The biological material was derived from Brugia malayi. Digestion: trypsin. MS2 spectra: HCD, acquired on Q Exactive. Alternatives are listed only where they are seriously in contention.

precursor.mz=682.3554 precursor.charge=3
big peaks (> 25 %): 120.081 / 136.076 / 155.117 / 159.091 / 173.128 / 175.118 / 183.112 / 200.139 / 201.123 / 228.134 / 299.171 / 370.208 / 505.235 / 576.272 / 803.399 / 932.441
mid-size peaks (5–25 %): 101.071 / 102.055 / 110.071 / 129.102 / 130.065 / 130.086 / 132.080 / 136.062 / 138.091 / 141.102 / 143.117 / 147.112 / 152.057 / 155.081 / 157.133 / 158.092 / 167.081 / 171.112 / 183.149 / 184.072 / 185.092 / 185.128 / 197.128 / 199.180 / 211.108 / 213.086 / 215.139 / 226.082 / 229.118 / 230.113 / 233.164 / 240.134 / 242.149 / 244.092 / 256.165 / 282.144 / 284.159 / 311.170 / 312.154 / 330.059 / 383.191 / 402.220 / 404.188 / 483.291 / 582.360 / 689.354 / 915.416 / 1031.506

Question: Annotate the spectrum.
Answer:
* 102.055 = immonium E
* 157.133 = int(LA-CO)
* 158.092 = y1-NH3+
* 173.128 = int(TV-CO)
* 175.118 = y1+
* 183.112 = int(TV-H2O)
* 185.128 = int(LA)
* 200.139 = a2+
* 201.123 = int(TV)
* 211.108 = b2-NH3+
* 226.082 = int(EN-H2O)
* 228.134 = b2+
* 229.118 = int(VE)
* 244.092 = int(EN)
* 256.165 = int(LAA)
* 282.144 = b3-NH3+
* 299.171 = b3+
* 370.208 = b4+
* 404.188 = y3+
* 483.291 = b5+
* 505.235 = y4+
* 576.272 = y5+
* 582.360 = b6+
* 689.354 = y6+
* 803.399 = y7+
* 915.416 = y8-NH3+
* 932.441 = y8+
* 1031.506 = y9+

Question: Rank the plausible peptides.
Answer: NLAAIVETTTVENIATNDR
Confidence: almost certain, 99%